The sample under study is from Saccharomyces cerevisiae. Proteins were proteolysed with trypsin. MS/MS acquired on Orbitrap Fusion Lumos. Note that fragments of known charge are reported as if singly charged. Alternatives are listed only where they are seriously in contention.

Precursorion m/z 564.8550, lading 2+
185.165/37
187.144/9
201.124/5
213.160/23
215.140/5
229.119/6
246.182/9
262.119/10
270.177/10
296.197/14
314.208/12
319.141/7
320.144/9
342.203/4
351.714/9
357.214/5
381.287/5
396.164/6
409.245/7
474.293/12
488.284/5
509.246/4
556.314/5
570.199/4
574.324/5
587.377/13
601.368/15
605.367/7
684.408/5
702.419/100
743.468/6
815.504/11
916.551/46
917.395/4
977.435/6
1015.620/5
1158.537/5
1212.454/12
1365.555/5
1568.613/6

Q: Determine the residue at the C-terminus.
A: The residue is lysine (K).

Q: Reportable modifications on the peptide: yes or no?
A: None to report.

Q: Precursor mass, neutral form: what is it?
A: 1127.695 Da, obtained as 2 × (m/z − 1.00728).

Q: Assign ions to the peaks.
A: {"y5": 605.367, "y6 +P": 702.419, "y6++": 351.714, "y7 +L": 815.504, "y8 +T": 916.551, "y9 +V": 1015.620, "b2 +IV": 213.160, "b3 +T": 314.208, "y6-H2O": 684.408, "b3-H2O": 296.197, "a2": 185.165, "internal-TL-CO": 187.144, "internal-VT": 201.124, "internal-TL": 215.140, "internal-TLPP": 409.245, "internal-PPTIF": 556.314}

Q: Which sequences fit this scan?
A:
  IVTLPPTIFK [near certain]

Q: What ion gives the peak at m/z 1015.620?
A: The ion y9 accounts for m/z 1015.620: the last 9 residues (VTLPPTIFK), charge 1+.

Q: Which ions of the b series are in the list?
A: b2 and b3.

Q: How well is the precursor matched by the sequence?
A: Theoretical m/z 564.8550; mass error 0.0 ppm.

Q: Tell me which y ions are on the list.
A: y5, y6, y7, y8 and y9.